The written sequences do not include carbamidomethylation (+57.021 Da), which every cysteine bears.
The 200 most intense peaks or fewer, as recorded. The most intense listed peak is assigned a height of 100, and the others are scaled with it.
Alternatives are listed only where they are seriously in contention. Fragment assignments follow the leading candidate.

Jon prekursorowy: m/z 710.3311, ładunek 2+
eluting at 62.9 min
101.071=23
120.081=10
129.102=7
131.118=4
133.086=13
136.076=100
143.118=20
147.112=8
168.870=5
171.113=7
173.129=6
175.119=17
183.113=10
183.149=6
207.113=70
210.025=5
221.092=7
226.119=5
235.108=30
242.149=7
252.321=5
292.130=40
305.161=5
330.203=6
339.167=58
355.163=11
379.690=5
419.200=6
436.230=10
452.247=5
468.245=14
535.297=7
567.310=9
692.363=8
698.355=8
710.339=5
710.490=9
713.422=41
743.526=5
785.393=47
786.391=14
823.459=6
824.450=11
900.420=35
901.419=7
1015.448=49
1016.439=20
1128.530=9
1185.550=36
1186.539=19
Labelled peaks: 175.119 (y1+), 436.230 (y3+), 535.297 (y4+), 698.355 (y5+), 785.393 (y6+), 900.420 (y7+), 1015.448 (y8+), 1128.530 (y9+), 1185.550 (y10+), 235.108 (b2+), 292.130 (b3+), 305.161 (y2-NH3+), 419.200 (y3-NH3+), 207.113 (a2+), 143.118 (internal-GL-CO), 171.113 (internal-GL), 221.092 (internal-YG), 120.081 (F immonium), 136.076 (Y immonium), 786.391 (y6+ M+1), 901.419 (y7+ M+1)
Best match: AYGLDDSYVNFR
ID confidence: 99%
Calculated monoisotopic mass: 1418.6466 Da | Share of listed intensity explained: 61% | Bond coverage: 9 of 11 | Measured neutral mass: 1418.648 Da | Residues the ladder does not order: A1-Y2, N10-F11

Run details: Peptides were produced with trypsin as the protease. Mass spectrometer Q Exactive, fragmentation HCD.